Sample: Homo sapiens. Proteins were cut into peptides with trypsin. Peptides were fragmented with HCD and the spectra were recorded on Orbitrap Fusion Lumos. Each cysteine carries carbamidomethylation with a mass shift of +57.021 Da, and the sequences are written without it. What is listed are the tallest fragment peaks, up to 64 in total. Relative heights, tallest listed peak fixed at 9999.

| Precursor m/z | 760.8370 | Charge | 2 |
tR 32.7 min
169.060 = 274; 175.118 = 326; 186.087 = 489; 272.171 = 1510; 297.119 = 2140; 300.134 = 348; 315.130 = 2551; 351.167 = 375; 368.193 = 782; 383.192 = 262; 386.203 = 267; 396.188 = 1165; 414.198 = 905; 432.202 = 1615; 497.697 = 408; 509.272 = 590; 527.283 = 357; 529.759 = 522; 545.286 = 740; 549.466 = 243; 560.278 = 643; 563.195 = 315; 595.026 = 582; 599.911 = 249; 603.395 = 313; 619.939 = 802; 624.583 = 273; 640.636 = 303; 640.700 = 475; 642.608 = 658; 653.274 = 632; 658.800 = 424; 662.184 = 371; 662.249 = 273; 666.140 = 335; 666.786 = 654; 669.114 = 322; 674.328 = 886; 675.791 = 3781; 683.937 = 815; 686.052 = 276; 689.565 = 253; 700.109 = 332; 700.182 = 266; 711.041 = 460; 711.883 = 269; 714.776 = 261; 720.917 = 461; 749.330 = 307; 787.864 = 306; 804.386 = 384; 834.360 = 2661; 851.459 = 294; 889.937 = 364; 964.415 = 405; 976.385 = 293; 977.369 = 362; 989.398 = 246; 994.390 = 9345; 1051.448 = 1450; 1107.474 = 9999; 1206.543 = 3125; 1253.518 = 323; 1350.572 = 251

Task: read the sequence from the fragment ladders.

With m/z 760.8370 and charge 2+, the precursor has a neutral mass of 1519.659 Da.

y series from the C-terminal end, starting value H2O + H+ (19.018):
y1 175.118: +156.100 = R
y2 272.171: +97.053 = P
y3 432.202: +160.031 = C(+57.02)
y4 545.286: +113.084 = L/I
y5 674.328: +129.042 = E
y6 834.360: +160.032 = C(+57.02)
y7 994.390: +160.030 = C(+57.02)
y8 1107.474: +113.084 = L/I
y9 1206.543: +99.069 = V
Step from the last y ion to MH+: 314.12 = a mass that would fit Q + W

b-ion series, N-terminus onward, starting at 1.007 (a proton):
b? 315.130: +314.123 = a mass that would fit Q + W
b? 414.198: +99.068 = V
b? 527.283: +113.085 = L/I
b? 976.385: +449.102 = an unassigned stretch

What the steps support is [gap 314.123]VLCCELCPR; they leave the rest open. Read L as L or I.

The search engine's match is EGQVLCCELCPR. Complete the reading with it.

The gap of 314.123 is EGQ, calculated 314.123.
Peptide mass: 1519.658 Da (calculated).

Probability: 99%
Matched peaks:
169.06 → b2-H2O
175.12 → y1
186.09 → internal GQ
272.17 → y2
297.12 → b3-H2O
315.13 → b3
386.20 → a4
396.19 → b4-H2O
414.20 → b4
432.20 → y3
497.70 → y7++
509.27 → b5-H2O
527.28 → b5
545.29 → y4
563.20 → internal LCCE
658.80 → y10-H2O++
674.33 → y5
834.36 → y6
976.39 → b8
977.37 → y7-NH3
994.39 → y7
1107.47 → y8
1206.54 → y9